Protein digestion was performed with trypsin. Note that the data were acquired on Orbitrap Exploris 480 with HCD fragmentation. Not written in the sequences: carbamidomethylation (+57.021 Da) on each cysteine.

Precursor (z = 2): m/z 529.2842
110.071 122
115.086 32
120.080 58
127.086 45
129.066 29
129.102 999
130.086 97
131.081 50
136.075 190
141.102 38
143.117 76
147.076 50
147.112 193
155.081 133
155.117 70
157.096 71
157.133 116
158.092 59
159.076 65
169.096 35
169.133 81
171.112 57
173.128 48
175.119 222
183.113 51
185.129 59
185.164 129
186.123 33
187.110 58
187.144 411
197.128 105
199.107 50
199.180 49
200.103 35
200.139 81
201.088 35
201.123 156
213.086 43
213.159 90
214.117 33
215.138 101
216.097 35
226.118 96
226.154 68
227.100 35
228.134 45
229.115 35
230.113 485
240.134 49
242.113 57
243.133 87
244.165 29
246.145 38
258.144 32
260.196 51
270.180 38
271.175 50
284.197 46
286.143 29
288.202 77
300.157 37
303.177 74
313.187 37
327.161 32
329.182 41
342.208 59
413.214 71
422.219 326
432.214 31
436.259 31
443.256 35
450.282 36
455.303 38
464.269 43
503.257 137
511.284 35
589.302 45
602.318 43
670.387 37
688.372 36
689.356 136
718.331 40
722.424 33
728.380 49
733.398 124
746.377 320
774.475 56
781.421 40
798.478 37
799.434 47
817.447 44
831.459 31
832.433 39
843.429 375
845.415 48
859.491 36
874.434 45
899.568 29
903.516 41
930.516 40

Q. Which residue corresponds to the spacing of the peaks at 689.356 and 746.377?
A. The spacing of 57.021 matches glycine (G), whose residue mass is 57.021.

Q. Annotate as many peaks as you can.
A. 175.119 is y1 +R, 303.177 is y2 +Q, 432.214 is y3 +E, 503.257 is y4 +A, 602.318 is y5 +V, 689.356 is y6 +S, 746.377 is y7 +G, 843.429 is y8 +P, 422.219 is y8 2+, 215.138 is b2 +TI, 158.092 is y1-NH3, 413.214 is y8-H2O 2+, 197.128 is b2-H2O, 187.144 is a2, 284.197 is a3, 240.134 is int. SVA-H2O, 242.113 is int. PGS, 258.144 is int. SVA, 300.157 is int. VAE

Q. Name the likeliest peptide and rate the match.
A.
* TIPGSVAEQR (very high, 99%)

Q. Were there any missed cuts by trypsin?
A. Count: 0.

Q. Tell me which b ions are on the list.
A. b2.